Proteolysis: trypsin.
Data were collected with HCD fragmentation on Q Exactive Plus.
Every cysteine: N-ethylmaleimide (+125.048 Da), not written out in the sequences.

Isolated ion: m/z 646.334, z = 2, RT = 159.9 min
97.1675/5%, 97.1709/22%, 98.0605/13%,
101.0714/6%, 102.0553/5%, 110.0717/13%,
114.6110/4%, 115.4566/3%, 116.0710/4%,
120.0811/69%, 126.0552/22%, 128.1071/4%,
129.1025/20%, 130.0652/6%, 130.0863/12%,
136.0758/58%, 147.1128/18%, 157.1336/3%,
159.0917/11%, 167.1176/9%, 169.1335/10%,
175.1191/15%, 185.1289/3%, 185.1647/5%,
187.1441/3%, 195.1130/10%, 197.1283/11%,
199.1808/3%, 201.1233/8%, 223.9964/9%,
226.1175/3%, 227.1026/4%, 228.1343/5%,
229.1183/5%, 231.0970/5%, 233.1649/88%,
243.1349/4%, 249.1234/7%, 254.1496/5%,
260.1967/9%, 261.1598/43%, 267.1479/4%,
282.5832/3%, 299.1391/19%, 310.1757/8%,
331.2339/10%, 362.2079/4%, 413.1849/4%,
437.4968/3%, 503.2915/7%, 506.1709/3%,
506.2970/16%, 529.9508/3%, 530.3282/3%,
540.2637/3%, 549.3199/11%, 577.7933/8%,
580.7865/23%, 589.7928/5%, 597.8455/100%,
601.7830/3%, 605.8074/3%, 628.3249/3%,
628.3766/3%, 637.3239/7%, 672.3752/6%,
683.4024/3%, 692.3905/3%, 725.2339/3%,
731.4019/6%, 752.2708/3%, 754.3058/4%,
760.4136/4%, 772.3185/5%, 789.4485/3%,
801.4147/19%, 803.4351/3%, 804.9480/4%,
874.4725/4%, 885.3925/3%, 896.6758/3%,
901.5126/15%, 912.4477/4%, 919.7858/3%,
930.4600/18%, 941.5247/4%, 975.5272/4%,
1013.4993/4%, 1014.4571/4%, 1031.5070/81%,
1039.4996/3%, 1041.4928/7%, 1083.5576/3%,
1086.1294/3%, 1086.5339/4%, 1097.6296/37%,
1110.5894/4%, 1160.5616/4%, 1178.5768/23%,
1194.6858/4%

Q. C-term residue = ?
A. Lysine [K].

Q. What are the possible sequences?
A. IFTEECLAIK
Conf.: very strong

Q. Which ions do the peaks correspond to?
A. a2 233.1649, y8 1031.5070, Imm-F 120.0811, b2 261.1598, y9 1178.5768, y9-H2O 2+ 580.7865, y1-H2O 129.1025, y6 801.4147, y7 930.4600, y1 147.1128, y1-NH3 130.0863, y3 331.2339, y2 260.1967, p-H2O 2+ 637.3239, internal FT 249.1234, y5 672.3752, y9 2+ 589.7928, Imm-E 102.0553, internal TE 231.0970, y9-H2O 1160.5616, internal CLA 413.1849, y8-H2O 1013.4993, b3 362.2079, y7-H2O 912.4477, b8-H2O 1014.4571, internal LA-CO 157.1336, internal LA 185.1289

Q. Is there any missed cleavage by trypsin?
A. No.

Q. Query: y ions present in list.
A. y1, y2, y3, y5, y6, y7, y8 and y9.

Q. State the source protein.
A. Short stop, isoform H (shot, A1Z9J3), residues 1046 to 1055.